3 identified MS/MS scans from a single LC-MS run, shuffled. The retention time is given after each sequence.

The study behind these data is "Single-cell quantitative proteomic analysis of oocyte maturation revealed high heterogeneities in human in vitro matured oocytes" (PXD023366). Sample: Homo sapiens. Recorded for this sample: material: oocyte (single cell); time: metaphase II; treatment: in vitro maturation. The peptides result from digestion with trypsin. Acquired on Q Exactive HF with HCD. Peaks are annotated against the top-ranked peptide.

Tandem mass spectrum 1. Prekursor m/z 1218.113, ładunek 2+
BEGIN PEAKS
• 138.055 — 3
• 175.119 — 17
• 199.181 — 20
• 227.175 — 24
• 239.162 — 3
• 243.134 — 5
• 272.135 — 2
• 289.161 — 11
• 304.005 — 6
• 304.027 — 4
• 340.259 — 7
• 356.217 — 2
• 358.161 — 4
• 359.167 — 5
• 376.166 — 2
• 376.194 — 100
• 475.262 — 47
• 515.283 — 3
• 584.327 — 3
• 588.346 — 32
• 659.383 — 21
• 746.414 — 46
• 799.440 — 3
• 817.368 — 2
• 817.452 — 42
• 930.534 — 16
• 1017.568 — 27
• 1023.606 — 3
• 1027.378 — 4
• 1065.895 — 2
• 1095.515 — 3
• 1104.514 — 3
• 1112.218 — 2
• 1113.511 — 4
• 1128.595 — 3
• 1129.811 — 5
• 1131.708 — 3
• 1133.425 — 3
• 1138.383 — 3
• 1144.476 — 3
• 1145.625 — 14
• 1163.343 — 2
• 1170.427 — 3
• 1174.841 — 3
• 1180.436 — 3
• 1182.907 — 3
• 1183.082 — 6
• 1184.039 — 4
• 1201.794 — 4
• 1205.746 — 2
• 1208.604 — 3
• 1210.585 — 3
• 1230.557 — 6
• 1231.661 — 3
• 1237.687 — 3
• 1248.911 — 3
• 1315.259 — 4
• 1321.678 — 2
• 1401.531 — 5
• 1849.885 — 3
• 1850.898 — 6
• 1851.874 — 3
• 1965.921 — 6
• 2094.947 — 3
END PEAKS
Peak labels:
* 175.119 = y1
* 199.181 = a2
* 227.175 = b2
* 243.134 = internal-LE
* 272.135 = y2-NH3
* 289.161 = y2
* 340.259 = b3
* 356.217 = internal-ILE
* 358.161 = internal-LED
* 359.167 = y3-NH3
* 376.194 = y3
* 475.262 = y4
* 584.327 = b5
* 588.346 = y5
* 659.383 = y6
* 746.414 = y7
* 799.440 = y8-H2O
* 817.452 = y8
* 930.534 = y9
* 1017.568 = y10
* 1128.595 = y11-NH3
* 1145.625 = y11
Peptide call: LILEDCGITATGCQSLASALVSNR
Probability: 0.99
Could also be: -
Elution time: 77.0 minutes

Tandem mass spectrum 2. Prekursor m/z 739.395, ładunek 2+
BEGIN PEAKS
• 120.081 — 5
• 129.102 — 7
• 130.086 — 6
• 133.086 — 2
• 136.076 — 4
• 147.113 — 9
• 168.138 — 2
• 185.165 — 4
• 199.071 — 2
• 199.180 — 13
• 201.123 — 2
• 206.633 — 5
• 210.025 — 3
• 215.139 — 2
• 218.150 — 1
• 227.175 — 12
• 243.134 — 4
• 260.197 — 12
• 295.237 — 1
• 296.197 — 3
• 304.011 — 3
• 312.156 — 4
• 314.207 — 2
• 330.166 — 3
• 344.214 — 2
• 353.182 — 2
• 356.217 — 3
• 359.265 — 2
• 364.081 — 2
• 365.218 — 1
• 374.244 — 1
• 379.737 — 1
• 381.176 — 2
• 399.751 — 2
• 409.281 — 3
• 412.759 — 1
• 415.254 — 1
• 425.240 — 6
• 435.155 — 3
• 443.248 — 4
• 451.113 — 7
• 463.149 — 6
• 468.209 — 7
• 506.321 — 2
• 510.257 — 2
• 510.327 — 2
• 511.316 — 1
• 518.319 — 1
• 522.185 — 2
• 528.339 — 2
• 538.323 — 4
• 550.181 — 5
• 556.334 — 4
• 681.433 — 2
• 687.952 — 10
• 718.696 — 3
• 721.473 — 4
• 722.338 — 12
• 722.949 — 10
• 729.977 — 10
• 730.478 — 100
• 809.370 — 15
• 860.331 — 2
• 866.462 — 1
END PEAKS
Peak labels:
* 129.102 = y1-H2O
* 130.086 = y1-NH3
* 147.113 = y1
* 199.180 = a2
* 227.175 = b2
* 260.197 = y2
* 296.197 = internal-SLI-H2O
* 312.156 = internal-LES-H2O
* 314.207 = internal-SLI
* 330.166 = internal-LES
* 356.217 = b3
* 359.265 = y3
* 364.081 = internal-PDC(triox)
* 415.254 = a4
* 425.240 = b4-H2O
* 443.248 = b4
* 451.113 = internal-SPDC(triox)
* 463.149 = internal-PDC(triox)V
* 510.257 = y4
* 528.339 = a5
* 538.323 = b5-H2O
* 556.334 = b5
* 722.338 = y6
* 809.370 = y7
Peptide call: LLESLISPDC(triox)VLK
Probability: 0.90
Could also be: -
Elution time: 82.7 minutes

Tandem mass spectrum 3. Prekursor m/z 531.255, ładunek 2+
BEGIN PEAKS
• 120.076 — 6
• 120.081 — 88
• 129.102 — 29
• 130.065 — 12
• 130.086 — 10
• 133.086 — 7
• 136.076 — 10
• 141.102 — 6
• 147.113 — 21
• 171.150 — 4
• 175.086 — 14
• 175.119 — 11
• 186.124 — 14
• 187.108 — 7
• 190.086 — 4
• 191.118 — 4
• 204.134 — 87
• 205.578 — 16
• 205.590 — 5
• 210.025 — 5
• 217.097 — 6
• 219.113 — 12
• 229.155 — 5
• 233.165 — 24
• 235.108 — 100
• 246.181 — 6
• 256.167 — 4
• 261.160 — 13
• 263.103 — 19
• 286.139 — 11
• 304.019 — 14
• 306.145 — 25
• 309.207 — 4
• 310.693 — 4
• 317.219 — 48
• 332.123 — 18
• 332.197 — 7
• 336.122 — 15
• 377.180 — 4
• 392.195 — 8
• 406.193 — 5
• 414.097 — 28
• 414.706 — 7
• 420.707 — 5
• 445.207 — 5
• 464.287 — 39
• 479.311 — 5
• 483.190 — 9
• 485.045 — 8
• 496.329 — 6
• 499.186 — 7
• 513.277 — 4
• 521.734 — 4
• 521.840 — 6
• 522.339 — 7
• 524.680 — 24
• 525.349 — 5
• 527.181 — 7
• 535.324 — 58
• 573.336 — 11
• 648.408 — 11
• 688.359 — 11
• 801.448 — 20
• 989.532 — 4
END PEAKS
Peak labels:
* 120.081 = immonium F
* 129.102 = y1-H2O
* 130.086 = y1-NH3
* 147.113 = y1
* 186.124 = y2-H2O
* 187.108 = y2-NH3
* 191.118 = internal-AF-CO
* 204.134 = y2
* 219.113 = internal-AF
* 233.165 = internal-FI-CO
* 235.108 = a2
* 261.160 = internal-FI
* 263.103 = b2
* 317.219 = y3
* 332.197 = internal-LAF
* 336.122 = internal-C(triox)LA
* 414.097 = b3
* 464.287 = y4
* 483.190 = internal-FC(triox)LA
* 499.186 = a4
* 527.181 = b4
* 535.324 = y5
* 648.408 = y6
Peptide call: DFC(triox)LAFIGK
Probability: 0.90
Could also be: -
Elution time: 80.8 minutes